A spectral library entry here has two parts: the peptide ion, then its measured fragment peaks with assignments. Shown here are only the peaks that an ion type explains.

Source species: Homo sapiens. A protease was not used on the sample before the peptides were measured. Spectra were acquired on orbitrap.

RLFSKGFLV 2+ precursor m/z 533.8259
```text
mz[84.082]=17 Imm-K-NH3
mz[86.097]=100 Imm-L/I
mz[118.087]=42 y1
mz[120.081]=68 Imm-F
mz[231.172]=21 y2
mz[270.191]=6 b2
mz[336.205]=25 b6-H2O^2
mz[345.211]=6 b6^2
mz[389.269]=12 a3
mz[417.261]=34 b3
mz[418.743]=16 b7^2
mz[475.283]=12 b8^2
mz[504.290]=10 b4
mz[632.392]=34 b5
mz[671.389]=7 b6-H2O
mz[689.418]=12 b6
mz[808.481]=23 a7
mz[836.480]=22 b7
```
Confidence in the match: firm

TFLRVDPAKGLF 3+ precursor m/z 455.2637
```text
mz[120.081]=75 Imm-F
mz[166.087]=22 y1
mz[221.129]=100 a2
mz[249.125]=8 b2
mz[279.170]=4 y2
mz[297.192]=8 PAK internal
mz[299.209]=5 KGL internal
mz[316.691]=7 y6^2
mz[358.197]=12 b6-NH3^2
mz[464.285]=14 y4
mz[484.289]=62 LRVD internal
mz[492.785]=9 y9-H2O^2
mz[501.790]=5 y9^2
mz[518.306]=7 b4
mz[535.330]=15 y5
mz[549.328]=9 y10-H2O^2
mz[558.332]=35 y10^2
mz[632.377]=17 y6
mz[732.409]=10 b6
```
Confidence in the match: firm